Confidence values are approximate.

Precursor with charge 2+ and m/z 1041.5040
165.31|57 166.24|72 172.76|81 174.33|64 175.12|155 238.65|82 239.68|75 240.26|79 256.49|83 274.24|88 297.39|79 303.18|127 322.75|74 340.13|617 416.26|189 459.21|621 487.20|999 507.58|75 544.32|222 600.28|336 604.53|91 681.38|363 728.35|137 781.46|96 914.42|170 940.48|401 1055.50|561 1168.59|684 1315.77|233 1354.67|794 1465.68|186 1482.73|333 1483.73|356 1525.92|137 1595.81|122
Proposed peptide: C[Pyro-carbamidomethyl]PVFLQWLDC[Carbamidomethyl]VHQLQR, 70%
Peak identities: 175.12 (y(1)), 303.18 (y(2)), 340.13 (b(3)), 416.26 (y(3)), 459.21 (a(4)), 487.20 (b(4)), 544.32 (y(4)), 600.28 (b(5)), 681.38 (y(5)), 728.35 (b(6)), 914.42 (b(7)), 940.48 (y(7)), 1055.50 (y(8)), 1168.59 (y(9)), 1354.67 (y(10)), 1465.68 (y(11)-NH3), 1482.73 (y(11)), 1483.73 (y(11) M+1), 1595.81 (y(12))

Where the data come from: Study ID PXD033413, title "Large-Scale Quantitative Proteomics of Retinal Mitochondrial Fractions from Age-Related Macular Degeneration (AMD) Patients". The sample comes from Homo sapiens. Digest: trypsin. Source instrument: Orbitrap Fusion Lumos.